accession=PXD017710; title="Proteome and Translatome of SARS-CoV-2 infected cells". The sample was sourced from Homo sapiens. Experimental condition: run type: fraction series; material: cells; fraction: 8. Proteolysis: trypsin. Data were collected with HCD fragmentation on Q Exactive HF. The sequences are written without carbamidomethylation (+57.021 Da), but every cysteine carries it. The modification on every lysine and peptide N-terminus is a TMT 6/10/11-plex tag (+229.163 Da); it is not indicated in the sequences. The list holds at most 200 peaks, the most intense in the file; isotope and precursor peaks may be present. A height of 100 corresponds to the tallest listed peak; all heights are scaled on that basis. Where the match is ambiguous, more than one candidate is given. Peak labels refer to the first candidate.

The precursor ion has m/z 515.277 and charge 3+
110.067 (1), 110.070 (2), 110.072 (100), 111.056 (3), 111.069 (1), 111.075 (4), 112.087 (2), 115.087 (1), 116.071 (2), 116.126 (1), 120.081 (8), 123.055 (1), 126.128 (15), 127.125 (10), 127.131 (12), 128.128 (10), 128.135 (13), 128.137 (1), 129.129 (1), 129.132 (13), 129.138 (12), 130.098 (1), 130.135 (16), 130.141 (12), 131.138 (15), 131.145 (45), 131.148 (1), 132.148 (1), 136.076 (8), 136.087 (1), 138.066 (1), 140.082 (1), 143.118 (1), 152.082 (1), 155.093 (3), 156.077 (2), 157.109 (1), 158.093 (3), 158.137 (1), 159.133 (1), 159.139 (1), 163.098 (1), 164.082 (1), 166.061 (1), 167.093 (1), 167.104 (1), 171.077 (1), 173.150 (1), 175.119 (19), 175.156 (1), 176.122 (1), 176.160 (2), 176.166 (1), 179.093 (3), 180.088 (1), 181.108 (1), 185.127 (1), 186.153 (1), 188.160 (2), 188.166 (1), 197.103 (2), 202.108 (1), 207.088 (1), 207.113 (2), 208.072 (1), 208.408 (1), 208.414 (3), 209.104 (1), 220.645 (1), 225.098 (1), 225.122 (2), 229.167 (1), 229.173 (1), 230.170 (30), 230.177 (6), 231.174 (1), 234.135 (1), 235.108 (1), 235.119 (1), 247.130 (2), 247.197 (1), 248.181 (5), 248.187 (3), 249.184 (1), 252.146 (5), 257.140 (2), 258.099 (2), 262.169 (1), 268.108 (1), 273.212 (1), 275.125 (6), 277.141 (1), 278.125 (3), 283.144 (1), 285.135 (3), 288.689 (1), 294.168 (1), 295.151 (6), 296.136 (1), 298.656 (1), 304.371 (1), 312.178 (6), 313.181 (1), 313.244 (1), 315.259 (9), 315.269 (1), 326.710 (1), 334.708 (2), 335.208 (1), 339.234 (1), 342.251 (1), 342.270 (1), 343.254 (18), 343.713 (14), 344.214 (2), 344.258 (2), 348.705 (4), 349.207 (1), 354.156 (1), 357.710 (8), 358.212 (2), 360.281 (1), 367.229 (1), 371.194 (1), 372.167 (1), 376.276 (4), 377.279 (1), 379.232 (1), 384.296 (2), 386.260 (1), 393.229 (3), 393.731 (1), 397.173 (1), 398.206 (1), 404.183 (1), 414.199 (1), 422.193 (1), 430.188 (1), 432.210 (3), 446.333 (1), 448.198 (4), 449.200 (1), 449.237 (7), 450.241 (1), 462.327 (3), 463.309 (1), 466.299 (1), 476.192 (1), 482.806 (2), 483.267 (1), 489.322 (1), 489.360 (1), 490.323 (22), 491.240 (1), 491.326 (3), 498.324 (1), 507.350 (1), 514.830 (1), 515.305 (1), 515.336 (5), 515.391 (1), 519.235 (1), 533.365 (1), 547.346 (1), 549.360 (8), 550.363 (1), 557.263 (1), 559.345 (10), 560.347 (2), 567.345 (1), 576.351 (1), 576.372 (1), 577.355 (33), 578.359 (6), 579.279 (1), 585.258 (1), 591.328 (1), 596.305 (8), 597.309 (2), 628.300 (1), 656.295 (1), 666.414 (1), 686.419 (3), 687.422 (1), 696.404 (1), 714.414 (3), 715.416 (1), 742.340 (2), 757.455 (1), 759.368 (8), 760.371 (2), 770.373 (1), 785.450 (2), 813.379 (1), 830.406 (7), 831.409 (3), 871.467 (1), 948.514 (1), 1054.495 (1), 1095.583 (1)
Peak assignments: {"175.12": "y1 +R", "312.18": "y2 +H", "449.24": "y3 +H", "225.12": "y3++", "596.31": "y4 +F", "298.66": "y4++", "759.37": "y5 +Y", "830.41": "y6 +A", "1054.50": "y8 +SH", "343.25": "b1 +I", "490.32": "b2 +F", "577.36": "b3 +S", "714.41": "b4 +H", "357.71": "b4++", "785.45": "b5 +A", "393.23": "b5++", "948.51": "b6 +Y", "1095.58": "b7 +F", "157.11": "y1-H2O", "158.09": "y1-NH3", "294.17": "y2-H2O", "295.15": "y2-NH3", "432.21": "y3-NH3", "579.28": "y4-NH3", "742.34": "y5-NH3", "813.38": "y6-NH3", "519.24": "y8-NH3++", "559.35": "b3-H2O", "696.40": "b4-H2O", "348.71": "b4-H2O++", "315.26": "a1", "462.33": "a2", "549.36": "a3", "686.42": "a4", "757.46": "a5", "181.11": "internal HA-CO", "197.10": "internal SH-CO", "207.09": "internal SH-H2O", "207.11": "internal FS-CO", "209.10": "internal HA", "225.10": "internal SH", "235.11": "internal FS", "247.13": "internal HH-CO", "257.14": "internal FH-CO", "275.13": "internal HH", "278.13": "internal SHA-H2O", "285.14": "internal FH", "296.14": "internal SHA", "354.16": "internal FSH-H2O", "372.17": "internal FSH", "422.19": "internal FHH", "448.20": "internal YFH", "585.26": "internal YFHH", "110.07": "imm(H)", "112.09": "imm(R-NH3)", "120.08": "imm(F)", "136.08": "imm(Y)", "230.17": "cleaved tag", "126.13": "tag reporter", "127.13": "tag reporter", "127.13": "tag reporter", "128.13": "tag reporter", "128.14": "tag reporter", "128.14": "tag reporter", "129.13": "tag reporter", "129.13": "tag reporter", "129.14": "tag reporter", "130.14": "tag reporter", "130.14": "tag reporter", "131.14": "tag reporter", "131.15": "tag reporter", "131.15": "tag reporter", "111.08": "imm(H) iso1", "132.15": "tag reporter iso1", "176.12": "y1 iso1", "231.17": "cleaved tag iso1", "313.18": "y2 iso1", "344.26": "b1 iso1", "349.21": "b4-H2O++ iso1", "358.21": "b4++ iso1", "393.73": "b5++ iso1", "449.20": "internal YFH iso1", "450.24": "y3 iso1", "491.33": "b2 iso1", "550.36": "a3 iso1", "560.35": "b3-H2O iso1", "578.36": "b3 iso1", "597.31": "y4 iso1", "687.42": "a4 iso1", "715.42": "b4 iso1", "760.37": "y5 iso1", "831.41": "y6 iso1"}
Top hit: IFSHAYFHHR
How sure: very strong
Next best: none close
PTMs: only the fixed ones
Elemental formula: C71[13C]4H103N20[15N]O15
Theoretical neutral mass: 1542.8047 Da
Share of listed intensity explained: 80%
Cleavages seen: 9 of 9
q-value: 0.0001
Organism: Homo sapiens
Order not shown by the fragments: none